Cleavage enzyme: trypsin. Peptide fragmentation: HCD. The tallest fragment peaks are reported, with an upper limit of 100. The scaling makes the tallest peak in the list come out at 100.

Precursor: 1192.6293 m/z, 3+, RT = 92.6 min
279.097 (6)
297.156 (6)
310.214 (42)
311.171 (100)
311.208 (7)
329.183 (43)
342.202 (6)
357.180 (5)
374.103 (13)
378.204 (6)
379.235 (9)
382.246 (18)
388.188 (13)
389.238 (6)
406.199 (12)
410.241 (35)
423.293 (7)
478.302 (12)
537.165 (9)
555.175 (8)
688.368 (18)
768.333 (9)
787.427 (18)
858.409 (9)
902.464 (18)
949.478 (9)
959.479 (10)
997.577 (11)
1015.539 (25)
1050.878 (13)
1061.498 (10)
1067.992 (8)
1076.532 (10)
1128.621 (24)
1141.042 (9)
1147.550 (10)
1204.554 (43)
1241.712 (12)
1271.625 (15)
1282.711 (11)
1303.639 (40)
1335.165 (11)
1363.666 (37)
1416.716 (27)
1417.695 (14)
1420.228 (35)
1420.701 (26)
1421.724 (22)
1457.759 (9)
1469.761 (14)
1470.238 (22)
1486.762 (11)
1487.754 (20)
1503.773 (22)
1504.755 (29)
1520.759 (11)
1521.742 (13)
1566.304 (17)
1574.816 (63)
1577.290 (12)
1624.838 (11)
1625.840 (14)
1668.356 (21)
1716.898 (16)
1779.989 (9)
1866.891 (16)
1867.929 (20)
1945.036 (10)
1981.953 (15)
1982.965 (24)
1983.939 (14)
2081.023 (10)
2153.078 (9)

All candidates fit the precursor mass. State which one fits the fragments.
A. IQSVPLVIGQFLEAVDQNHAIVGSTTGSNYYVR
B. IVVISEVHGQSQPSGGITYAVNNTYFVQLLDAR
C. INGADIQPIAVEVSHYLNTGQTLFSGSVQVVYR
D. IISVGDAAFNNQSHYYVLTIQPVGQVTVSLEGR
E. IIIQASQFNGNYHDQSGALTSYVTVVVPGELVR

It is A, IQSVPLVIGQFLEAVDQNHAIVGSTTGSNYYVR. Count the b and y ions that match: 18 for A, 0 for B, 3 for C, 0 for D and 2 for E.

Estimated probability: 99%
Fragment annotation: 858.409 (y7); 959.479 (y8); 1147.550 (y10); 1204.554 (y11); 1303.639 (y12); 1416.716 (y13); 1487.754 (y14); 1624.838 (y15); 1866.891 (y17); 1981.953 (y18); 2081.023 (y19); 1076.532 (y20++); 1141.042 (y21++); 1335.165 (y24++); 1363.666 (y25++); 1420.228 (y26++); 1469.761 (y27++); 1574.816 (y29++); 329.183 (b3); 1566.304 (y29-NH3++); 311.171 (b3-H2O); 410.241 (b4-H2O); 1128.621 (b21-NH3++); 310.214 (internal VPL); 1625.840 (y15 iso1); 1982.965 (y18 iso1)